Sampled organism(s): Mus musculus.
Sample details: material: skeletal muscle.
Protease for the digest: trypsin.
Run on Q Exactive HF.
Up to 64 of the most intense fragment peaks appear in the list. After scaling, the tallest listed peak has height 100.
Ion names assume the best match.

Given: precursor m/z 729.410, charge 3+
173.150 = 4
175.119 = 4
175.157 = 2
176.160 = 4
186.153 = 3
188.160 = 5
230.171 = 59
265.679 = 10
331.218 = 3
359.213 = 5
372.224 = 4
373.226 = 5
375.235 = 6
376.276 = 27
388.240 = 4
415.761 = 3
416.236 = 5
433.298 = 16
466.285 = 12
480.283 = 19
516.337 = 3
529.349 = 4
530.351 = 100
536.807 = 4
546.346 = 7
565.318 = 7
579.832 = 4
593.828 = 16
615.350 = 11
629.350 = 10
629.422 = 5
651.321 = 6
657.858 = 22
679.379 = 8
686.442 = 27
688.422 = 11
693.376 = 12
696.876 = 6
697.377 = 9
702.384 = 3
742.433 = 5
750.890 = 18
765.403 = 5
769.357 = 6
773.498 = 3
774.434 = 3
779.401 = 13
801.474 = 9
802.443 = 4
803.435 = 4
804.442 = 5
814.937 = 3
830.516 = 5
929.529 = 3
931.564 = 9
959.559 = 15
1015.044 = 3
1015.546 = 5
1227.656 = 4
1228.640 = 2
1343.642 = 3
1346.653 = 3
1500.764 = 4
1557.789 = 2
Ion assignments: {"376.276": "y1 +K(+229.16)", "433.298": "y2 +G", "530.351": "y3 +P", "265.679": "y3 2+", "629.422": "y4 +V", "686.442": "y5 +G", "801.474": "y6 +D", "929.529": "y8 +GA", "1227.656": "y12", "416.236": "b2 +(+229.16)-GE", "773.498": "b3 +K(+229.16)", "830.516": "b4 +G", "415.761": "b4 2+", "959.559": "b5 +E", "480.283": "b5 2+", "536.807": "b6 2+ +P(+15.99)", "565.318": "b7 2+ +G", "593.828": "b8 2+ +G", "629.350": "b9 2+ +A", "657.858": "b10 2+ +G", "693.376": "b11 2+ +A", "1500.764": "b12 +D", "750.890": "b12 2+", "1557.789": "b13 +G", "779.401": "b13 2+", "388.240": "a2", "931.564": "a5", "230.171": "intact tag"}
Best match: (+229.16)-GEK(+229.16)GEP(+15.99)GGAGADGVPGK(+229.16)
Reliability: strong, 90%
Mods: a TMT 6/10/11-plex tag on the N-terminus, a TMT 6/10/11-plex tag on K3, oxidation on P6 and a TMT 6/10/11-plex tag on K17
Molecular formula: C85[13C]12H159N22[15N]3O31
Matched intensity: 70%
Cleavages seen: 15 of 16
Source protein: Collagen alpha-1(III) chain (Col3a1, P08121)
Location: 740-756
Protein's organism: Mus musculus
Neutral mass: 2185.208 Da